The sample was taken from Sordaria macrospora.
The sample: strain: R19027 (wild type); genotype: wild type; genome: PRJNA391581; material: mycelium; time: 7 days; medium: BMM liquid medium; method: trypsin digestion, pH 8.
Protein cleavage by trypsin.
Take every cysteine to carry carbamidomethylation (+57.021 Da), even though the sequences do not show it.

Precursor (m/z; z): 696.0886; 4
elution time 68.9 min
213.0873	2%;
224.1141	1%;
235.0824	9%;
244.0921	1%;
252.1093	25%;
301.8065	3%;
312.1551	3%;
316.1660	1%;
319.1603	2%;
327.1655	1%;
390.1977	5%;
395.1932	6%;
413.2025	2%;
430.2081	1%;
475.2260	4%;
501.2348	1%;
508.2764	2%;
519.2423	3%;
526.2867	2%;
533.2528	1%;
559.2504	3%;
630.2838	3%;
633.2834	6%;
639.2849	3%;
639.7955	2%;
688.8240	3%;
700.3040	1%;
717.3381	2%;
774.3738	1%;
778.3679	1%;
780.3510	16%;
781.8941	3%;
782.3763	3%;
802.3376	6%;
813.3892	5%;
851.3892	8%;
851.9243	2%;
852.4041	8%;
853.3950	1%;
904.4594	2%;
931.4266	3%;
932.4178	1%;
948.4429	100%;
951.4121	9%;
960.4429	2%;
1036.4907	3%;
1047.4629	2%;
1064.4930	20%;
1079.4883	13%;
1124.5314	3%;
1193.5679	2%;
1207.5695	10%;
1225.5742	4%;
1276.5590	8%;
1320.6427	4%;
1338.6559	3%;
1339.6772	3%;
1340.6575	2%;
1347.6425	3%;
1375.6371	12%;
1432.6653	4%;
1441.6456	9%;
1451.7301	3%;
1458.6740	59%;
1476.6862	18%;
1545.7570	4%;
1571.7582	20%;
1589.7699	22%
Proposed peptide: NHPSYGGTHLPDVTLIMPAFNEAGDK [very strong]
Chemical formula: C123H185N33O39S; Mass error: +0.9 ppm; Explained intensity: 77%; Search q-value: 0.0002; Peptide ends: one end was not made by the enzyme; Residues the ladder does not order: N1-H2, P3-H9, P11-D12, G24-K26
Fragment assignments: 948.4429 is y9 | 1458.6740 is b14-H2O | 252.1093 is b2 | 1589.7699 is b15 | 1571.7582 is b15-H2O | 1064.4930 is b10 | 1476.6862 is b14 | 780.3510 is y7 | 1079.4883 is y10 | 1375.6371 is b13 | 235.0824 is b2-NH3 | 951.4121 is b9 | 851.3892 is y8 | 1276.5590 is b12 | 633.2834 is y6 | 390.1977 is y4 | 630.2838 is int PAFNEA | 519.2423 is y5 | 559.2504 is int PAFNE | 1347.6425 is a13 | 312.1551 is int PDV | 1036.4907 is a10 | 851.9243 is b16++ | 213.0873 is int PD | 1047.4629 is b10-NH3 | 526.2867 is int PDVTL | 413.2025 is int PDVT | 319.1603 is y3 | 316.1660 is int PAF | 430.2081 is int PAFN | 501.2348 is y5-H2O | 224.1141 is a2 | 244.0921 is int NE